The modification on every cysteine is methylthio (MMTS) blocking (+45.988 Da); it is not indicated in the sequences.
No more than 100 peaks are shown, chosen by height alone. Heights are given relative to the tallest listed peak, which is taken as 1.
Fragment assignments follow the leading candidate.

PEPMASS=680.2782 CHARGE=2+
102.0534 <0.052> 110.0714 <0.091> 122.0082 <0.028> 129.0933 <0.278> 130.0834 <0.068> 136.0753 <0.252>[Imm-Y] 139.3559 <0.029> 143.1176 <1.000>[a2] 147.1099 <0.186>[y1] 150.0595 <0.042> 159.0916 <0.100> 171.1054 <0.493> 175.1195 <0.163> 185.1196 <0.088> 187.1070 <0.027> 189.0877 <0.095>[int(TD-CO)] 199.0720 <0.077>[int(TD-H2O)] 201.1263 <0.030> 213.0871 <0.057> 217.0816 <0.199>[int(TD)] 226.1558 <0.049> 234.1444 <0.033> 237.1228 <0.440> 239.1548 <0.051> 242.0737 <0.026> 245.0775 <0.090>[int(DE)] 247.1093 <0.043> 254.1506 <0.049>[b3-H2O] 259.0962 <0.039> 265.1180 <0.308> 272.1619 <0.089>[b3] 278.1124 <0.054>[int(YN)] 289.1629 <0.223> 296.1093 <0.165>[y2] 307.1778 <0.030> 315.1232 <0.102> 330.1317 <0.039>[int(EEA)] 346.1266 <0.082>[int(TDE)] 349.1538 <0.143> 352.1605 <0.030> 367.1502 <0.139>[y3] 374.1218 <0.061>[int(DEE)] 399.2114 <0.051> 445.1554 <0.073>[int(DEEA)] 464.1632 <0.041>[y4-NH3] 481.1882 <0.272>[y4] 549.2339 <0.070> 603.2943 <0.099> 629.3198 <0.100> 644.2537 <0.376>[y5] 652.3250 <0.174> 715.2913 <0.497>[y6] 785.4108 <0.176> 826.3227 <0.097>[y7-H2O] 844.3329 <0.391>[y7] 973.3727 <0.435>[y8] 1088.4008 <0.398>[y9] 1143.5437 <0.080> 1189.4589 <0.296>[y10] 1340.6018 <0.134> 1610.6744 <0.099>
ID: GLTDEEAYNACK (0.99)
Formula: C55H86N14O22S2 | Precursor error: -4.7 ppm | Intensity explained: 57% | Protein match: Lactoylglutathione lyase (EOD39_2511, A0A444U0V2)

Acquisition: The sample originates from Acipenser baerii. Protein cleavage by trypsin. The mass spectrometer used for acquisition was Orbitrap Exploris 480.